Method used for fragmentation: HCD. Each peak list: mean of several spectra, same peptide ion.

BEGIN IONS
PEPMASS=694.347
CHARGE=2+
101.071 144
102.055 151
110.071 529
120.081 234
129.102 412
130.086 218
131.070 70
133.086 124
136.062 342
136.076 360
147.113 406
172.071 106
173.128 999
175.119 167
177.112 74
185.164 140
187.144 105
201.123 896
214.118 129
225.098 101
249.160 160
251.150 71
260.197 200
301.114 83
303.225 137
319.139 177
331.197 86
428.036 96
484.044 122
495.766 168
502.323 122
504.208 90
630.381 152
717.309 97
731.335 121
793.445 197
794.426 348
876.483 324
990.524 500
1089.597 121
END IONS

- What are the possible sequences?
  SLVNT(ph)YQEILK
Est. probability: 99%

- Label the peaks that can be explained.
  173.128 → a2
201.123 → b2
990.524 → y8-H3PO4
129.102 → y1-H2O
147.113 → y1
136.076 → Imm-Y
876.483 → y7-H3PO4
130.086 → y1-NH3
260.197 → y2
793.445 → y6
495.766 → y8-H3PO4(2+)
630.381 → y5
102.055 → Imm-E
101.071 → Imm-Q
214.118 → int. VN
502.323 → y4
1089.597 → y9-H3PO4